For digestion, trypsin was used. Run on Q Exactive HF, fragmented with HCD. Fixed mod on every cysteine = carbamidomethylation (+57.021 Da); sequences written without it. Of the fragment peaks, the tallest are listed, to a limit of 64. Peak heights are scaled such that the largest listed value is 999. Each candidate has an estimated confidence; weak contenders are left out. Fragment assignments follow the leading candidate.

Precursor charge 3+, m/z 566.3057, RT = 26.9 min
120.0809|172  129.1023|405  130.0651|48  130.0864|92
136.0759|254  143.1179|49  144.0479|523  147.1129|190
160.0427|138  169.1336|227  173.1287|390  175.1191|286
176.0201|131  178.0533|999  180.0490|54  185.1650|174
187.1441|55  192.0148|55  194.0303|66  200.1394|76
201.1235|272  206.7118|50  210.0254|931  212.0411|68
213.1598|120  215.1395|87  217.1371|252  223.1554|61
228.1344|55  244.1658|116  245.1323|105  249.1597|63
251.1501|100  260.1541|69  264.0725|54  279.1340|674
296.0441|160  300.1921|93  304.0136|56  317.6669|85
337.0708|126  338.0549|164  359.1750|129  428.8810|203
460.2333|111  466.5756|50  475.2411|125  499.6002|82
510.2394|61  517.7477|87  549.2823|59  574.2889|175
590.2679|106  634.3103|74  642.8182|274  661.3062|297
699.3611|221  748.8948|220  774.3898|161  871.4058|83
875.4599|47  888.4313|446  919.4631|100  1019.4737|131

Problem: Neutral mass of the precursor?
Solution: The expression (m/z − 1.00728) × 3 evaluates to 1695.895 Da.

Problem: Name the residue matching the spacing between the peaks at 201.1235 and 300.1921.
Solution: The spacing of 99.0686 matches valine (V), whose residue mass is 99.0684.

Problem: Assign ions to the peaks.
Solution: {"175.1191": "y1", "260.1541": "y4++", "317.6669": "y5++", "919.4631": "y8", "460.2333": "y8++", "517.7477": "y9++", "574.2889": "y10++", "642.8182": "y11++", "699.3611": "y12++", "466.5756": "y12+++", "748.8948": "y13++", "499.6002": "y13+++", "201.1235": "b2", "300.1921": "b3", "251.1501": "y4-H2O++", "634.3103": "y11-NH3++", "173.1287": "a2"}

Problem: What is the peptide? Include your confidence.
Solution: {"TVVLHIDGLDDTSRR": "99%"}